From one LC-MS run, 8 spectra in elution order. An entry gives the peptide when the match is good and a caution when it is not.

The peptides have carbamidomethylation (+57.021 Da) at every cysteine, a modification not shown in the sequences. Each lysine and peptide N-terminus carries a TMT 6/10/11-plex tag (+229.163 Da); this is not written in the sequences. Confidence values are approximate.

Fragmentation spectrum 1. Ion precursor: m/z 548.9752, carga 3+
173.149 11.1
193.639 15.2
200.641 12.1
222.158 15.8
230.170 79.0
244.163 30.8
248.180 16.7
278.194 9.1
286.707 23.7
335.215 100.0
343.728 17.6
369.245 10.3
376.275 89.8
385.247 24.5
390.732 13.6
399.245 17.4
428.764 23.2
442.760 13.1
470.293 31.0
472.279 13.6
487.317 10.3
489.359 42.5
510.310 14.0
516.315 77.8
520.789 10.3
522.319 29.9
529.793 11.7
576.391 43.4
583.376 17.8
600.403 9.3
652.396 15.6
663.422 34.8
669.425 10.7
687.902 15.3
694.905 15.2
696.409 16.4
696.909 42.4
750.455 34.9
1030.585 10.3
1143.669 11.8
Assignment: RTIS(+79.97)QSSSLK, 0.99
Mass error: +1.5 ppm
Neutral mass: 1643.904 Da
Annotated peaks:
173.149 11.1 (none)
193.639 15.2 (b1++)
200.641 12.1 (none)
222.158 15.8 (none)
230.170 79.0 (tag ion)
244.163 30.8 (b2++)
248.180 16.7 (none)
278.194 9.1 (none)
286.707 23.7 (none)
335.215 100.0 (b4-H3PO4++)
343.728 17.6 (none)
369.245 10.3 (none)
376.275 89.8 (y1)
385.247 24.5 (none)
390.732 13.6 (none)
399.245 17.4 (b5-H3PO4++)
428.764 23.2 (none)
442.760 13.1 (b6-H3PO4++)
470.293 31.0 (b2-NH3)
472.279 13.6 (none)
487.317 10.3 (b2)
489.359 42.5 (y2)
510.310 14.0 (none)
516.315 77.8 (p-H3PO4+++)
520.789 10.3 (none)
522.319 29.9 (none)
529.793 11.7 (b8-H3PO4++)
576.391 43.4 (y3)
583.376 17.8 (b3-NH3)
600.403 9.3 (b3)
652.396 15.6 (none)
663.422 34.8 (y4)
669.425 10.7 (b4-H3PO4)
687.902 15.3 (none)
694.905 15.2 (none)
696.409 16.4 (none)
696.909 42.4 (none)
750.455 34.9 (y5)
1030.585 10.3 (none)
1143.669 11.8 (none)

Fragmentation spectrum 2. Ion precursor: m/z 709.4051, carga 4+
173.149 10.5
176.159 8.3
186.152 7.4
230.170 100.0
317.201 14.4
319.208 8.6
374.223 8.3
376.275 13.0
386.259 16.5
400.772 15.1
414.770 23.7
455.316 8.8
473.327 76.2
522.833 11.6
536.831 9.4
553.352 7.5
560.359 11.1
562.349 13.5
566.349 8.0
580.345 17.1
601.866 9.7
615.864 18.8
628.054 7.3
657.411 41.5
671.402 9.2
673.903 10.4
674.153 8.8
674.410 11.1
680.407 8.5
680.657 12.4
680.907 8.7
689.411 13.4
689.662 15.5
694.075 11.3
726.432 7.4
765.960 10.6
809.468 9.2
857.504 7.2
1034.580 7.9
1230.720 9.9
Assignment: SGPKPFSAPKPQTS(+79.97)PSPK, 0.95 / SGPKPFSAPKPQT(+79.97)SPSPK, 0.05
Mass error: -0.1 ppm
Neutral mass: 2833.591 Da
Annotated peaks for the first candidate:
173.149 10.5 (none)
176.159 8.3 (none)
186.152 7.4 (none)
230.170 100.0 (tag ion)
317.201 14.4 (b1)
319.208 8.6 (none)
374.223 8.3 (b2)
376.275 13.0 (y1)
386.259 16.5 (none)
400.772 15.1 (none)
414.770 23.7 (b4++)
455.316 8.8 (y2-H2O)
473.327 76.2 (y2)
522.833 11.6 (none)
536.831 9.4 (b6++)
553.352 7.5 (none)
560.359 11.1 (y3)
562.349 13.5 (b10+++)
566.349 8.0 (none)
580.345 17.1 (b7++)
601.866 9.7 (none)
615.864 18.8 (b8++)
628.054 7.3 (none)
657.411 41.5 (y4)
671.402 9.2 (none)
673.903 10.4 (none)
674.153 8.8 (none)
674.410 11.1 (none)
680.407 8.5 (none)
680.657 12.4 (none)
680.907 8.7 (none)
689.411 13.4 (internal KPFS)
689.662 15.5 (none)
694.075 11.3 (none)
726.432 7.4 (y5-H3PO4)
765.960 10.6 (none)
809.468 9.2 (none)
857.504 7.2 (internal PKPFSA)
1034.580 7.9 (none)
1230.720 9.9 (b8)

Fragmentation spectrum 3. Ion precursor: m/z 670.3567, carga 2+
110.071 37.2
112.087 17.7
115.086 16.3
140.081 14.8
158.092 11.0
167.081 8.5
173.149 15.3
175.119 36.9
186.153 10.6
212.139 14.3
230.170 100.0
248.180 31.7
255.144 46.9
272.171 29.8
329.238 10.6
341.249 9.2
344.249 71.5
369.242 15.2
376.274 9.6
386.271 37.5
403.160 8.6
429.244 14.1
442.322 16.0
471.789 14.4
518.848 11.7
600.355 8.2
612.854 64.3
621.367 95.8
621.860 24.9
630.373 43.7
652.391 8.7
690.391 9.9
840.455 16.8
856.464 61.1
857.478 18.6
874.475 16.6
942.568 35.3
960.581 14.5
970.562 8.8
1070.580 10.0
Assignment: RPS(+79.97)TFGIPR, 0.95
Mass error: -1.8 ppm
Neutral mass: 1338.699 Da
Annotated peaks:
110.071 37.2 (none)
112.087 17.7 (imm(R-NH3))
115.086 16.3 (none)
140.081 14.8 (none)
158.092 11.0 (y1-NH3)
167.081 8.5 (none)
173.149 15.3 (none)
175.119 36.9 (y1)
186.153 10.6 (none)
212.139 14.3 (none)
230.170 100.0 (tag ion)
248.180 31.7 (none)
255.144 46.9 (y2-NH3)
272.171 29.8 (y2)
329.238 10.6 (none)
341.249 9.2 (none)
344.249 71.5 (none)
369.242 15.2 (none)
376.274 9.6 (none)
386.271 37.5 (b1)
403.160 8.6 (none)
429.244 14.1 (b6-H3PO4++)
442.322 16.0 (none)
471.789 14.4 (none)
518.848 11.7 (none)
600.355 8.2 (none)
612.854 64.3 (none)
621.367 95.8 (p-H3PO4++)
621.860 24.9 (none)
630.373 43.7 (none)
652.391 8.7 (none)
690.391 9.9 (y6)
840.455 16.8 (none)
856.464 61.1 (y8-H3PO4)
857.478 18.6 (b6-H3PO4)
874.475 16.6 (none)
942.568 35.3 (none)
960.581 14.5 (none)
970.562 8.8 (b7-H3PO4)
1070.580 10.0 (none)

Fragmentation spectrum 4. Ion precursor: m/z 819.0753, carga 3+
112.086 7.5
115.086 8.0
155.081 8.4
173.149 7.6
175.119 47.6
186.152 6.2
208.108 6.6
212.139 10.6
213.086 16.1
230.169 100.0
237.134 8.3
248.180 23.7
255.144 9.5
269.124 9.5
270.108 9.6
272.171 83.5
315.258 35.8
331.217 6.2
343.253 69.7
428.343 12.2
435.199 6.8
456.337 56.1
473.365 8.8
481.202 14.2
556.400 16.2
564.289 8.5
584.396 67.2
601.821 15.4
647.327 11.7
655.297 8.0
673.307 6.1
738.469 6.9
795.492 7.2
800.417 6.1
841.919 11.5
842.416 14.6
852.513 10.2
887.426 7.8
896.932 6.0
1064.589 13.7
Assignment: LLQPGGGPDVGTGAPRPGCS(+79.97)PR, 0.70 / LLQPGGGPDVGT(+79.97)GAPRPGCSPR, 0.15
Neutral mass: 2454.204 Da
Annotated peaks for the first candidate:
112.086 7.5 (imm(R-NH3))
115.086 8.0 (none)
155.081 8.4 (internal PG)
173.149 7.6 (none)
175.119 47.6 (y1)
186.152 6.2 (none)
208.108 6.6 (none)
212.139 10.6 (none)
213.086 16.1 (internal PD)
230.169 100.0 (tag ion)
237.134 8.3 (none)
248.180 23.7 (none)
255.144 9.5 (y2-NH3)
269.124 9.5 (internal PGGG)
270.108 9.6 (internal GPD)
272.171 83.5 (y2)
315.258 35.8 (a1)
331.217 6.2 (none)
343.253 69.7 (b1)
428.343 12.2 (a2)
435.199 6.8 (none)
456.337 56.1 (b2)
473.365 8.8 (none)
481.202 14.2 (internal PGGGPD)
556.400 16.2 (a3)
564.289 8.5 (none)
584.396 67.2 (b3)
601.821 15.4 (none)
647.327 11.7 (y13-H3PO4++)
655.297 8.0 (y6-H3PO4)
673.307 6.1 (none)
738.469 6.9 (b5)
795.492 7.2 (b6)
800.417 6.1 (none)
841.919 11.5 (none)
842.416 14.6 (none)
852.513 10.2 (b7)
887.426 7.8 (y19-H3PO4++)
896.932 6.0 (none)
1064.589 13.7 (b9)

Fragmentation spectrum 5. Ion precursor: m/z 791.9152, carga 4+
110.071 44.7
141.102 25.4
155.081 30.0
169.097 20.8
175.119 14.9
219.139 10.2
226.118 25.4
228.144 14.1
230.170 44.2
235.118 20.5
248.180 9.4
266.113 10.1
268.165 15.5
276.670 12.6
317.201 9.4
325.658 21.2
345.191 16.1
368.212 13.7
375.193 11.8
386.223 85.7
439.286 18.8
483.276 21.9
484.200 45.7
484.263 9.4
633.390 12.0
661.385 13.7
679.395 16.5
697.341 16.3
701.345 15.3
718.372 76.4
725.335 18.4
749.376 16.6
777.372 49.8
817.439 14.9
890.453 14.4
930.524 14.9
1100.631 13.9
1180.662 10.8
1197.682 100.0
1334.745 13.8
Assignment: SS(+79.97)PPVLQGPAPAGFSQHPGLLVPHTHAR, 0.90
Mass error: +1.1 ppm
Neutral mass: 3163.632 Da
Annotated peaks:
110.071 44.7 (imm(H))
141.102 25.4 (internal PA-CO)
155.081 30.0 (internal GP)
169.097 20.8 (internal PA)
175.119 14.9 (y1)
219.139 10.2 (none)
226.118 25.4 (internal GPA)
228.144 14.1 (y2-H2O)
230.170 44.2 (tag ion)
235.118 20.5 (internal HP)
248.180 9.4 (none)
266.113 10.1 (none)
268.165 15.5 (internal PGL)
276.670 12.6 (none)
317.201 9.4 (b1)
325.658 21.2 (none)
345.191 16.1 (none)
368.212 13.7 (none)
375.193 11.8 (none)
386.223 85.7 (b2-H3PO4)
439.286 18.8 (none)
483.276 21.9 (b3-H3PO4)
484.200 45.7 (b2)
484.263 9.4 (y4)
633.390 12.0 (none)
661.385 13.7 (none)
679.395 16.5 (b5-H3PO4)
697.341 16.3 (none)
701.345 15.3 (y6-NH3)
718.372 76.4 (y6)
725.335 18.4 (none)
749.376 16.6 (a5)
777.372 49.8 (b5)
817.439 14.9 (y7)
890.453 14.4 (b6)
930.524 14.9 (y8)
1100.631 13.9 (y10)
1180.662 10.8 (y11-NH3)
1197.682 100.0 (y11)
1334.745 13.8 (y12)

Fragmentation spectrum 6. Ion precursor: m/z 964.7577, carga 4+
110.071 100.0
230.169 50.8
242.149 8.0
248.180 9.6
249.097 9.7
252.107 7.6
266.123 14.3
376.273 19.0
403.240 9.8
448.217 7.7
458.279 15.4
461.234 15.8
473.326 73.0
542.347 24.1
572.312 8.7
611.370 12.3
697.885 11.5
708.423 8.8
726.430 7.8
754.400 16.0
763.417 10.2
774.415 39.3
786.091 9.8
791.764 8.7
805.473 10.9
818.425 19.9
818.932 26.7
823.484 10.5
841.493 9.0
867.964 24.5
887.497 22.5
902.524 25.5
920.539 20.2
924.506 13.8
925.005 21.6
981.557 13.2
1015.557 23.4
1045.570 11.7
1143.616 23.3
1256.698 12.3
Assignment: LDSTQLQQLHNQVLLEQHQLQNPPPSS(+79.97)PK, 0.95
Mass error: -1.8 ppm
Neutral mass: 3855.002 Da
Annotated peaks:
110.071 100.0 (imm(H))
230.169 50.8 (tag ion)
242.149 8.0 (internal QL)
248.180 9.6 (none)
249.097 9.7 (none)
252.107 7.6 (internal HN)
266.123 14.3 (internal QH)
376.273 19.0 (y1)
403.240 9.8 (none)
448.217 7.7 (none)
458.279 15.4 (b2)
461.234 15.8 (y6++)
473.326 73.0 (y2)
542.347 24.1 (y3-H3PO4)
572.312 8.7 (none)
611.370 12.3 (none)
697.885 11.5 (none)
708.423 8.8 (none)
726.430 7.8 (y5-H3PO4)
754.400 16.0 (b11++)
763.417 10.2 (none)
774.415 39.3 (b5)
786.091 9.8 (none)
791.764 8.7 (none)
805.473 10.9 (none)
818.425 19.9 (b12++)
818.932 26.7 (b12++ iso1)
823.484 10.5 (y6-H3PO4)
841.493 9.0 (none)
867.964 24.5 (b13++)
887.497 22.5 (b6)
902.524 25.5 (none)
920.539 20.2 (y7-H3PO4)
924.506 13.8 (b14++)
925.005 21.6 (b14++ iso1)
981.557 13.2 (none)
1015.557 23.4 (b7)
1045.570 11.7 (b16++)
1143.616 23.3 (b8)
1256.698 12.3 (b9)

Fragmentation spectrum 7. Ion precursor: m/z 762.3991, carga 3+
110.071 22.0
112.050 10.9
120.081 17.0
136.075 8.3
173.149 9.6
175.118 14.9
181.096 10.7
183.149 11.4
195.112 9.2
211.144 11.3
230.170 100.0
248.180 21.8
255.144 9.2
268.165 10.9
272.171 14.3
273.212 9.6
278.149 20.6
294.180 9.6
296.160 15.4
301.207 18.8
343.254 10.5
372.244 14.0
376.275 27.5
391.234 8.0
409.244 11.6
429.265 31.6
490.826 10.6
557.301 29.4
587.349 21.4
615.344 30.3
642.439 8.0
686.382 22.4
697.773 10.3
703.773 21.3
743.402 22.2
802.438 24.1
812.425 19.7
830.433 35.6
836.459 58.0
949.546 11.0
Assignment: AAGWAGSPPTLLPLS(+79.97)PTSPR, 0.98
Mass error: -2.8 ppm
Neutral mass: 2284.175 Da
Annotated peaks:
110.071 22.0 (none)
112.050 10.9 (none)
120.081 17.0 (none)
136.075 8.3 (none)
173.149 9.6 (none)
175.118 14.9 (y1)
181.096 10.7 (none)
183.149 11.4 (internal LP-CO)
195.112 9.2 (internal PP)
211.144 11.3 (internal LP)
230.170 100.0 (tag ion)
248.180 21.8 (none)
255.144 9.2 (y2-NH3)
268.165 10.9 (none)
272.171 14.3 (y2)
273.212 9.6 (a1)
278.149 20.6 (internal PPT-H2O)
294.180 9.6 (none)
296.160 15.4 (internal PPT)
301.207 18.8 (b1)
343.254 10.5 (none)
372.244 14.0 (b2)
376.275 27.5 (none)
391.234 8.0 (none)
409.244 11.6 (internal PPTL)
429.265 31.6 (b3)
490.826 10.6 (none)
557.301 29.4 (y5)
587.349 21.4 (a4)
615.344 30.3 (b4)
642.439 8.0 (none)
686.382 22.4 (b5)
697.773 10.3 (none)
703.773 21.3 (none)
743.402 22.2 (b6)
802.438 24.1 (a7)
812.425 19.7 (b7-H2O)
830.433 35.6 (b7)
836.459 58.0 (y8-H3PO4)
949.546 11.0 (y9-H3PO4)

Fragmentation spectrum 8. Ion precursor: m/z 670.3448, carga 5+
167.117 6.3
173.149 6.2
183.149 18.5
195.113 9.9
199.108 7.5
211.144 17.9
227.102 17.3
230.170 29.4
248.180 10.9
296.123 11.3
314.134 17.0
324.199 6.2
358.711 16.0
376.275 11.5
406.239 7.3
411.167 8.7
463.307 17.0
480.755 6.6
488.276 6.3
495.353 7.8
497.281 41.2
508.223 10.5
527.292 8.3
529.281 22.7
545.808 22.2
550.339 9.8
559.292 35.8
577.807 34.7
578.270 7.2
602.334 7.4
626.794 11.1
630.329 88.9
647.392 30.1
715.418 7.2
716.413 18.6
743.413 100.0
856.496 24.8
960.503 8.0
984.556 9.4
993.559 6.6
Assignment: EAEALLQSMGLTPESPIVPPPM(+15.99)S(+79.97)PSSK, 0.99
Mass error: +0.9 ppm
Neutral mass: 3346.688 Da
Annotated peaks:
167.117 6.3 (internal PP-CO)
173.149 6.2 (none)
183.149 18.5 (internal PI-CO)
195.113 9.9 (internal PP)
199.108 7.5 (internal TP)
211.144 17.9 (internal PI)
227.102 17.3 (internal PE)
230.170 29.4 (tag ion)
248.180 10.9 (none)
296.123 11.3 (internal PES-H2O)
314.134 17.0 (internal PES)
324.199 6.2 (y4++)
358.711 16.0 (y5-H3PO4++)
376.275 11.5 (y1)
406.239 7.3 (none)
411.167 8.7 (none)
463.307 17.0 (y2)
480.755 6.6 (y7-H3PO4++)
488.276 6.3 (none)
495.353 7.8 (none)
497.281 41.2 (none)
508.223 10.5 (none)
527.292 8.3 (none)
529.281 22.7 (y8-H3PO4++)
545.808 22.2 (none)
550.339 9.8 (y3)
559.292 35.8 (b3)
577.807 34.7 (y9-H3PO4++)
578.270 7.2 (y8++)
602.334 7.4 (a4)
626.794 11.1 (y9++)
630.329 88.9 (b4)
647.392 30.1 (y4)
715.418 7.2 (a5)
716.413 18.6 (y5-H3PO4)
743.413 100.0 (b5)
856.496 24.8 (b6)
960.503 8.0 (y7-H3PO4)
984.556 9.4 (b7)
993.559 6.6 (none)

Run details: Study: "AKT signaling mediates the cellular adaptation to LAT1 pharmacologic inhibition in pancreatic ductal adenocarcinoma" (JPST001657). Derived from Homo sapiens. Digestion: trypsin. The measurements were made on Q Exactive.